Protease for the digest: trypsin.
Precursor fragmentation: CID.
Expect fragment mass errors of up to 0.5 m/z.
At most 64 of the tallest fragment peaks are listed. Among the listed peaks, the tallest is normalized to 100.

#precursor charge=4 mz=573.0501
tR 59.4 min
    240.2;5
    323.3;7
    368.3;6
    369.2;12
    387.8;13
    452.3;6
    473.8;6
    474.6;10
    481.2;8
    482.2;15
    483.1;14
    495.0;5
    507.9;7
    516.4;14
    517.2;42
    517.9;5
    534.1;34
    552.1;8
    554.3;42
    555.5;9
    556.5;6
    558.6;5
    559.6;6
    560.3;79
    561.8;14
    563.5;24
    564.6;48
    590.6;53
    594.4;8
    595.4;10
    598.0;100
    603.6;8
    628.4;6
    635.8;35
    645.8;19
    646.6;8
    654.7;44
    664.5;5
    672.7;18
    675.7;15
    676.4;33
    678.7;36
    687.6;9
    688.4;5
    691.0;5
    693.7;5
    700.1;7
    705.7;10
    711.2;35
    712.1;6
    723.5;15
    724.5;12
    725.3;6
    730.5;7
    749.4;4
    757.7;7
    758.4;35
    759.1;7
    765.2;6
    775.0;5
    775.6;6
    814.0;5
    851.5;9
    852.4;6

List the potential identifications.
QQELLEKLQLYEEENARR
Estimated confidence: 0.99
Alternative assignments: none in contention

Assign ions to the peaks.
y4 516.4, y6++ 387.8, y9++ 590.6, y10++ 654.7, y11++ 711.2, y11+++ 474.6, y12++ 775.0, y12+++ 517.2, y13+++ 560.3, y14+++ 598.0, y15+++ 635.8, y16+++ 678.7, b12++ 758.4, b3-NH3 369.2, b4-H2O 481.2, b4-NH3 482.2, b5-H2O 594.4, b5-NH3 595.4, b6-H2O 723.5, b7-H2O 851.5

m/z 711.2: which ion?
You are looking at y11++ at m/z 711.2, which corresponds to the last 11 residues (LQLYEEENARR), charge 2+.

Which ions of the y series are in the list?
y4, y6, y9, y10, y11, y12, y13, y14, y15 and y16.

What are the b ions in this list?
b12.

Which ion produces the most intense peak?
The peak at m/z 598.0 comes from y14+++, that is, the last 14 residues (LEKLQLYEEENARR), charge 3+.